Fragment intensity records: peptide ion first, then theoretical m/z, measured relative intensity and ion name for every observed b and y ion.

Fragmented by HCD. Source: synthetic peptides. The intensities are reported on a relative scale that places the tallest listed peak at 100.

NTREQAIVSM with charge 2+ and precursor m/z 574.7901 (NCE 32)
	150.06 = 56 = y1
	237.09 = 86 = y2
	315.15 = 4 = b5++
	336.16 = 6 = y3
	350.67 = 11 = b6++
	407.21 = 4 = b7++
	501.24 = 5 = b4
	517.77 = 3 = y9++
	629.30 = 10 = b5
	700.34 = 80 = b6
	813.42 = 100 = b7
	912.49 = 60 = b8
	999.52 = 10 = b9

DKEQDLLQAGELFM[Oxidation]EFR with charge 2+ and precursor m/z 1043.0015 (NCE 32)
	175.12 = 42 = y1
	244.13 = 52 = b2
	322.19 = 67 = y2
	373.17 = 59 = b3
	451.23 = 23 = y3
	501.23 = 56 = b4
	616.26 = 89 = b5
	729.34 = 52 = b6
	745.33 = 31 = y5
	842.43 = 48 = b7
	858.42 = 36 = y6
	970.48 = 27 = b8
	985.49 = 12 = y16++
	987.46 = 13 = y7
	1041.52 = 23 = b9
	1044.48 = 91 = y8
	1098.54 = 7 = b10
	1115.52 = 100 = y9
	1227.59 = 21 = b11
	1243.58 = 100 = y10
	1340.67 = 7 = b12
	1356.66 = 62 = y11
	1469.75 = 25 = y12
	1487.74 = 3 = b13
	1584.77 = 22 = y13
	1712.83 = 11 = y14
	1841.87 = 3 = y15

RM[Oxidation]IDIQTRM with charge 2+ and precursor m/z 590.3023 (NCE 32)
	150.06 = 6 = y1
	304.14 = 2 = b2
	306.16 = 3 = y2
	323.17 = 2 = b5++
	407.21 = 3 = y3
	515.78 = 18 = b8++
	532.25 = 37 = b4
	535.27 = 6 = y4
	645.34 = 9 = b5
	648.35 = 100 = y5
	763.38 = 8 = y6
	773.40 = 13 = b6
	874.45 = 5 = b7
	876.46 = 11 = y7
	1023.50 = 7 = y8
	1030.55 = 4 = b8

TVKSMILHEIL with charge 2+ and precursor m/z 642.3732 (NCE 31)
	132.10 = 43 = y1
	201.12 = 25 = b2
	245.19 = 13 = y2
	455.76 = 36 = b8++
	511.29 = 38 = y4
	520.28 = 100 = b9++
	542.32 = 21 = y9++
	624.37 = 11 = y5
	773.46 = 20 = b7
	910.52 = 13 = b8
	955.53 = 27 = y8
	1083.62 = 32 = y9

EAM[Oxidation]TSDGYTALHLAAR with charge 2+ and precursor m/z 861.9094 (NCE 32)
	175.12 = 22 = y1
	246.16 = 19 = y2
	317.19 = 36 = y3
	348.12 = 30 = b3
	430.28 = 37 = y4
	567.34 = 62 = y5
	637.83 = 15 = y12++
	680.42 = 39 = y6
	688.35 = 17 = y13++
	751.46 = 44 = y7
	761.87 = 19 = y14++
	852.51 = 92 = y8
	1015.57 = 36 = y9
	1072.59 = 100 = y10
	1187.62 = 72 = y11
	1274.65 = 91 = y12
	1375.70 = 85 = y13

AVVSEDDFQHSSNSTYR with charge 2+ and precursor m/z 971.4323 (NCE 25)
	171.11 = 17 = b2
	175.12 = 20 = y1
	270.18 = 19 = b3
	338.18 = 19 = y2
	640.30 = 17 = y5
	727.34 = 21 = y6
	728.81 = 25 = y12++
	814.37 = 54 = y7
	836.85 = 64 = y14++
	886.38 = 100 = y15++
	935.91 = 18 = y16++
	951.43 = 68 = y8
	991.44 = 19 = b9
	1079.49 = 35 = y9
	1128.50 = 30 = b10
	1456.61 = 33 = y12
	1672.68 = 18 = y14

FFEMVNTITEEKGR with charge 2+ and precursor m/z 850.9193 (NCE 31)
	175.12 = 9 = y1
	232.14 = 11 = y2
	295.14 = 52 = b2
	360.24 = 11 = y3
	424.19 = 67 = b3
	489.28 = 12 = y4
	524.28 = 5 = y9++
	555.23 = 22 = b4
	573.81 = 5 = y10++
	618.32 = 8 = y5
	639.33 = 9 = y11++
	654.30 = 8 = b5
	703.85 = 18 = y12++
	719.37 = 42 = y6
	768.34 = 2 = b6
	777.39 = 9 = y13++
	832.45 = 32 = y7
	869.39 = 2 = b7
	933.50 = 31 = y8
	1047.54 = 100 = y9
	1146.61 = 44 = y10
	1277.65 = 23 = y11
	1406.69 = 21 = y12

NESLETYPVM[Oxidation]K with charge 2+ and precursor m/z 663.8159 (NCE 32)
	147.11 = 4 = y1
	244.09 = 62 = b2
	294.15 = 26 = y2
	331.12 = 19 = b3
	377.69 = 1 = y6++
	393.22 = 3 = y3
	444.21 = 2 = b4
	490.27 = 100 = y4
	573.25 = 2 = b5
	653.33 = 21 = y5
	674.30 = 1 = b6
	754.38 = 25 = y6
	883.42 = 28 = y7
	996.51 = 14 = y8
	1083.54 = 28 = y9